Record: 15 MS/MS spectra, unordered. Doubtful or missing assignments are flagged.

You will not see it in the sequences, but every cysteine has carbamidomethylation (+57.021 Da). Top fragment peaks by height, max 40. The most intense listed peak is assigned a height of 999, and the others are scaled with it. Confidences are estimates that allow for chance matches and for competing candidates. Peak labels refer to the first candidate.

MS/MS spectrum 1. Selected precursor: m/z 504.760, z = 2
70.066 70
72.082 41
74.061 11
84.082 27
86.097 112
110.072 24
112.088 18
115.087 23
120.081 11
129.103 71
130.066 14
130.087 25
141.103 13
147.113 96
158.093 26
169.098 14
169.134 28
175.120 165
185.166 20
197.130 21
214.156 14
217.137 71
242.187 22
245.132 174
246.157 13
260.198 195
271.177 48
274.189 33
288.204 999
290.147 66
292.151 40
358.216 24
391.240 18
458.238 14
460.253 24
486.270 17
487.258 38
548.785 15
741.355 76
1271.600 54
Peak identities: 70.07 P immonium | 72.08 V immonium | 112.09 R-NH3 immonium | 158.09 y1-NH3 | 169.13 a2 | 175.12 y1 | 197.13 b2 | 290.15 y2 | 458.24 y4 | 741.36 y7
Rank 1: VPAPGEPADR
Assignment confidence: likely, 75%

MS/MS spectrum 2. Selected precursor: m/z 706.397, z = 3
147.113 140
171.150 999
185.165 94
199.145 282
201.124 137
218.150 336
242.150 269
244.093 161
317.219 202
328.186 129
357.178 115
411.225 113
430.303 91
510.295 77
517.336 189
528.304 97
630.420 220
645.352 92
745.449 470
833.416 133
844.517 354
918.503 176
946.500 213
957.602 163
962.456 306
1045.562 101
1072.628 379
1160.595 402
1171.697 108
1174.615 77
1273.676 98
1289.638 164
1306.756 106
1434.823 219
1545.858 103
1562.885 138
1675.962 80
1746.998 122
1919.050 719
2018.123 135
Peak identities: nothing assigned
Rank 1: none found

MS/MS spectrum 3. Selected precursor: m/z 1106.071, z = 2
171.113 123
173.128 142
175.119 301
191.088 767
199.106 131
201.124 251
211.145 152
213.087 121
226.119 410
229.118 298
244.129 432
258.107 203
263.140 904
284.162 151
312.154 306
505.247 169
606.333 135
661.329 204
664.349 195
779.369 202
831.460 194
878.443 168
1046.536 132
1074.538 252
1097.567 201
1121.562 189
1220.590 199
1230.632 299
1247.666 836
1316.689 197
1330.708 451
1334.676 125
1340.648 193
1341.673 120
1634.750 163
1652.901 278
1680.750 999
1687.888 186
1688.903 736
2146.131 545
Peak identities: nothing assigned
Rank 1: unassigned

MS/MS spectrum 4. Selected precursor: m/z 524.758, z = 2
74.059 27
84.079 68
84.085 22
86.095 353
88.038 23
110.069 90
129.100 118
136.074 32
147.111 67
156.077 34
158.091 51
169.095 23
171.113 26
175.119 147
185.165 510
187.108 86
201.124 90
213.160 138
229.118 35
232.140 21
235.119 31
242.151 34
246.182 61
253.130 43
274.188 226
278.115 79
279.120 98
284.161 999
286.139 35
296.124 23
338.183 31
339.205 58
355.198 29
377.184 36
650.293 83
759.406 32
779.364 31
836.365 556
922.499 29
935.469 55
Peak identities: 74.06 T immonium | 86.10 L/I immonium | 158.09 y1-NH3 | 175.12 y1 | 185.17 a2 | 213.16 b2 | 274.19 y2 | 286.14 internal VGE | 650.29 y5 | 836.37 y7
Rank 1: LVGETCDVR
Assignment confidence: toss-up, 60%

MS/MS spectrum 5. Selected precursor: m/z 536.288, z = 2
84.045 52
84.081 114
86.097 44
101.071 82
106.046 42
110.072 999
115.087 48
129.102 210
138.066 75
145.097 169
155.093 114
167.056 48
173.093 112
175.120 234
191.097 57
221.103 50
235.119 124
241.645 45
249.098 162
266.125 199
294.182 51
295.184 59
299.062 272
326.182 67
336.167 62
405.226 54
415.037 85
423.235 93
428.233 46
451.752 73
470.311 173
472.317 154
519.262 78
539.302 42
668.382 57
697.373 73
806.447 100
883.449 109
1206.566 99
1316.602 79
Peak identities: 86.10 L/I immonium | 110.07 H immonium | 175.12 y1 | 266.13 b3 | 806.45 y7
Rank 1: HGAFIVNTGR
Assignment confidence: long shot, 30%

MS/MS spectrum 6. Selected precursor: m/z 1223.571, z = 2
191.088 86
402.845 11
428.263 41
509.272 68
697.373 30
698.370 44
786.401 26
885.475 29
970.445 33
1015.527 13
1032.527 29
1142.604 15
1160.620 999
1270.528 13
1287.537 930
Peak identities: nothing assigned
Rank 1: no reliable match

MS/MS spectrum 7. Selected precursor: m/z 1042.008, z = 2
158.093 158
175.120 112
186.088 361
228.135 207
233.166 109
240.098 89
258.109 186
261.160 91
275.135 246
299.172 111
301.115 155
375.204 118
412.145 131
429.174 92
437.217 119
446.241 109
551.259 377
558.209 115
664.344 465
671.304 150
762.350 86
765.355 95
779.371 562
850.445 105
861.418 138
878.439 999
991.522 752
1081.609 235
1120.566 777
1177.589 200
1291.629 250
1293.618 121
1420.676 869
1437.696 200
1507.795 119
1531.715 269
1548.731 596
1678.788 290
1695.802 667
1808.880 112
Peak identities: nothing assigned
Rank 1: not identified

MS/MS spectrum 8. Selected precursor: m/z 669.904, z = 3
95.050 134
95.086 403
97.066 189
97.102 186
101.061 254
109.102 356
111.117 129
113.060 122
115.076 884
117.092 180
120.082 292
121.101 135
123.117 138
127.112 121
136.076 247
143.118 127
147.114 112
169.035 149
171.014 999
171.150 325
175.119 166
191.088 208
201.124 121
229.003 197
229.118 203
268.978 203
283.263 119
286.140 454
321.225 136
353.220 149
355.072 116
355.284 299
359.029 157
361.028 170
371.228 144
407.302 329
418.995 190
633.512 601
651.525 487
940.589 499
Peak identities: nothing assigned
Rank 1: no reliable match

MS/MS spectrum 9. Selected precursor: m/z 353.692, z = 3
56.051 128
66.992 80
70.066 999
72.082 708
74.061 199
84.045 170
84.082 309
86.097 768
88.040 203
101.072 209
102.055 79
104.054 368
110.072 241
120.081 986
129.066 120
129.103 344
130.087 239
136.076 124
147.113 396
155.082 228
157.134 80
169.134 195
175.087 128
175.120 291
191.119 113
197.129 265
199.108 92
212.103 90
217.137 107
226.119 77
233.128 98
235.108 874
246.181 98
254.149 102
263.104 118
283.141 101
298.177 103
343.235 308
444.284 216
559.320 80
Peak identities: nothing assigned
Rank 1: not identified

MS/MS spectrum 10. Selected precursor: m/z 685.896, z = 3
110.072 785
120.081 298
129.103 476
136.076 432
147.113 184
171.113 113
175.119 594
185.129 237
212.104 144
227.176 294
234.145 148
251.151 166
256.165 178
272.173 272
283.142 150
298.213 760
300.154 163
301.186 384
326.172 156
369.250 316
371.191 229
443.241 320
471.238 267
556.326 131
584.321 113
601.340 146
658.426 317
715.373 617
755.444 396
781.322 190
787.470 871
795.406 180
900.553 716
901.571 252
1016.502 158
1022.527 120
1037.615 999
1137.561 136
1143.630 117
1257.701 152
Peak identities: nothing assigned
Rank 1: unassigned

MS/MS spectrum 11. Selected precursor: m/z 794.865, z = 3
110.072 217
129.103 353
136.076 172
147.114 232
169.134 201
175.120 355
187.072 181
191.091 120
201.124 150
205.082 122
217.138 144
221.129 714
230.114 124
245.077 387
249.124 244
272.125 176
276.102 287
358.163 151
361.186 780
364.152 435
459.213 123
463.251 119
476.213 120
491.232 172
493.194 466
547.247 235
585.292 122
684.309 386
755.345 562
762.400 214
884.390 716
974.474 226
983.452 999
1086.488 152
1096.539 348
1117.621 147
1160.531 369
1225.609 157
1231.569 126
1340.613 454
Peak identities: nothing assigned
Rank 1: not identified

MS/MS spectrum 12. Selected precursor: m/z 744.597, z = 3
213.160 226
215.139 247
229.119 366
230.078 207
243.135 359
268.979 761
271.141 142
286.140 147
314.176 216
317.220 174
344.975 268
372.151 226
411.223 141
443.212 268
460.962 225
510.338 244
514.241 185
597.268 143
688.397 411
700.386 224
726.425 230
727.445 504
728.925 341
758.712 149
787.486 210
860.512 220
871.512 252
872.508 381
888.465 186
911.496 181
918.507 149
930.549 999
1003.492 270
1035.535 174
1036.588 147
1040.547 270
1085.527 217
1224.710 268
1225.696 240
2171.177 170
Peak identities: nothing assigned
Rank 1: not identified

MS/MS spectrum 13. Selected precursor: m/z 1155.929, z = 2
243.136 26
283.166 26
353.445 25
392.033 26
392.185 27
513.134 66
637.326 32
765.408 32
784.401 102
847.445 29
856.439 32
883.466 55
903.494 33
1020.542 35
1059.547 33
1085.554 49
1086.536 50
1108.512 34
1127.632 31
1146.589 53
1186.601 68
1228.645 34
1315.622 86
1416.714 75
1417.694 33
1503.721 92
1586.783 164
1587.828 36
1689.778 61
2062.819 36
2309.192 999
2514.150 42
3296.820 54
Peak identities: nothing assigned
Rank 1: unidentified

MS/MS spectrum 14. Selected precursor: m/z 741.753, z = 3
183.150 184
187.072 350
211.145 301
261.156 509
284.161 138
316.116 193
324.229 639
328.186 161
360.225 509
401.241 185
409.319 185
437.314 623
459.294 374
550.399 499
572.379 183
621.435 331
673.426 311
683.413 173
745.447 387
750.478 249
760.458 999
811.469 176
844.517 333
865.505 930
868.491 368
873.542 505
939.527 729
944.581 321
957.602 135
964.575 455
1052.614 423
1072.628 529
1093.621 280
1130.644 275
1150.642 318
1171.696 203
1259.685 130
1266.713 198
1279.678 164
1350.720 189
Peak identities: nothing assigned
Rank 1: unassigned

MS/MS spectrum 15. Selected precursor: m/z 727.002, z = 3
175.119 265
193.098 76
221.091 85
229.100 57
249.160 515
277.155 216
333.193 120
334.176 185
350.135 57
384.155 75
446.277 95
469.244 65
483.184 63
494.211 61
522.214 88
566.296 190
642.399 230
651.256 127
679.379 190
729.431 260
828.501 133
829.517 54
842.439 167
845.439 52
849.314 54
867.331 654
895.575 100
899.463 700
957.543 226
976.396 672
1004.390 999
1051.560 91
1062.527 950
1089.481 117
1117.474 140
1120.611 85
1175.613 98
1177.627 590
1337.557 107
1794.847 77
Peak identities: 221.09 y2 | 849.31 y8-H2O | 867.33 y8
Rank 1: SDITQGRTAERPVDSQGCAM
Assignment confidence: long shot, 30%

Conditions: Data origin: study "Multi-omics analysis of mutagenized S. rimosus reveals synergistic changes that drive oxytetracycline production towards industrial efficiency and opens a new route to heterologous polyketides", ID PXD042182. Species of origin: Streptomyces rimosus subsp. rimosus. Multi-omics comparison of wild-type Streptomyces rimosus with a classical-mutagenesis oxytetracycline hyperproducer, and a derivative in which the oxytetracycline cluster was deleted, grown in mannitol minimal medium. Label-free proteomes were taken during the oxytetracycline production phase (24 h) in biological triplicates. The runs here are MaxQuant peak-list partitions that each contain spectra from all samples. Peptides were generated by digestion with trypsin. The data come from Q Exactive HF. These are deconvoluted peaks, so an ion of higher charge, the precursor included, can appear at its 1+ m/z.